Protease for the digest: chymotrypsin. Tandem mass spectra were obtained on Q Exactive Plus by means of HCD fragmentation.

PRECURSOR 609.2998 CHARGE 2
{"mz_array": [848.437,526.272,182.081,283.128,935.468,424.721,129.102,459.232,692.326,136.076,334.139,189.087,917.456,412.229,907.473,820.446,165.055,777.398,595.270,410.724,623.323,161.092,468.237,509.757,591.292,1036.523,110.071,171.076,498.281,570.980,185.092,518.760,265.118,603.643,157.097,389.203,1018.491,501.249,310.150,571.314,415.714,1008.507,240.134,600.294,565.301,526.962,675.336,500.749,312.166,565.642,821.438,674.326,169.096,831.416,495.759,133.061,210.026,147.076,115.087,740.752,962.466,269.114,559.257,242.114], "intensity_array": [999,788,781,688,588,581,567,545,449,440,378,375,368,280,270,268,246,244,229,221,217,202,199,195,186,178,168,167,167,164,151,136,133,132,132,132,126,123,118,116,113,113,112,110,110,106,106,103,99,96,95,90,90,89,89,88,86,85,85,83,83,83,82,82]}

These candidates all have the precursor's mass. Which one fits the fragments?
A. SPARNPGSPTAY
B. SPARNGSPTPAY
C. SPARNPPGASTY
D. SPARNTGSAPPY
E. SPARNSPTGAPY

C: SPARNPPGASTY. In terms of matched b and y ions, the counts are 11 for A, 8 for B, 18 for C, 8 for D and 8 for E.

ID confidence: 99%
Fragment assignments:
- 182.081: y1
- 283.128: y2
- 595.270: y6
- 692.326: y7
- 962.466: y9
- 185.092: b2
- 412.229: b4
- 526.272: b5
- 623.323: b6
- 312.166: b6(2+)
- 777.398: b8
- 389.203: b8(2+)
- 848.437: b9
- 424.721: b9(2+)
- 935.468: b10
- 468.237: b10(2+)
- 1036.523: b11
- 518.760: b11(2+)
- 265.118: y2-H2O
- 831.416: b9-NH3
- 415.714: b9-H2O(2+)
- 917.456: b10-H2O
- 459.232: b10-H2O(2+)
- 509.757: b11-H2O(2+)
- 157.097: a2
- 498.281: a5
- 820.446: a9
- 907.473: a10
- 600.294: precursor-H2O(2+)
- 161.092: internal ST-CO
- 169.096: internal PA
- 171.076: internal ST-H2O
- 189.087: internal ST
- 136.076: Y immonium